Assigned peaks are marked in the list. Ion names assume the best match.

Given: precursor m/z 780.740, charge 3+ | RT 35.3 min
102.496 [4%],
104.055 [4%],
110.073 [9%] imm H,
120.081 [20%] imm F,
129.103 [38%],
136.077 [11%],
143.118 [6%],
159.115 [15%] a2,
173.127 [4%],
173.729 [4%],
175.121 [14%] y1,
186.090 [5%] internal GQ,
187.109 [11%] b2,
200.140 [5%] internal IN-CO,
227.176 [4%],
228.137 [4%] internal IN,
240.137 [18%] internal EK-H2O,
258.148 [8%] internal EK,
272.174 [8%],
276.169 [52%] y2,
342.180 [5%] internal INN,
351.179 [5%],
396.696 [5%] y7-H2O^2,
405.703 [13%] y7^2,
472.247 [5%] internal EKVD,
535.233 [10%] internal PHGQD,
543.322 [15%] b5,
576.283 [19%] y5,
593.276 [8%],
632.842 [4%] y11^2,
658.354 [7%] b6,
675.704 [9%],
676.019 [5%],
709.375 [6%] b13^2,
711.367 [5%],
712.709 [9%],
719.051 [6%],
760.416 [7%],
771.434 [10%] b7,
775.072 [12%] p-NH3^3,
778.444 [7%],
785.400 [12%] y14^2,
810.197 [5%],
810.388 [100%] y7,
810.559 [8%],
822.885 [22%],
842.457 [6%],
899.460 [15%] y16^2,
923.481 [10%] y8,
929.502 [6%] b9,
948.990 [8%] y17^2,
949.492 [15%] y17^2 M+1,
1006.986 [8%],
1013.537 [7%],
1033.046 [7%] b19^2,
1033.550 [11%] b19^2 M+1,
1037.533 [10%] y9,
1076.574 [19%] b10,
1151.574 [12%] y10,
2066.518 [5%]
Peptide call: SVEKVDISAFINNLPHGQDTR [high]
Molecular formula: C101H162N30O34
Calculated monoisotopic mass: 2339.1870 Da
Bond coverage: 14 of 20
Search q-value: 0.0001
Protein: Predicted ATPase of the ABC class (SAMN02745219_00454, A0A1M6BNC2)
Location: 301-321
Neutral mass: 2339.198 Da
Order not fixed by the main ion series: S1-V2, E3-K4, S8-A9, P15-H16, G17-D19

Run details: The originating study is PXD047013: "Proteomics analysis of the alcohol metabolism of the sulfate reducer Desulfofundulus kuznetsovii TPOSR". In terms of species, the sample is from Desulfofundulus sp. TPOSR. Sample details: strain: TPOSR (DSM 110707); genome: GCF_011393055.1; material: cells; treatment: lactate (20 mM) as electron donor; time: mid-exponential phase. The enzyme used for digestion was trypsin. Which instrument and fragmentation? Orbitrap Exploris 480 and HCD.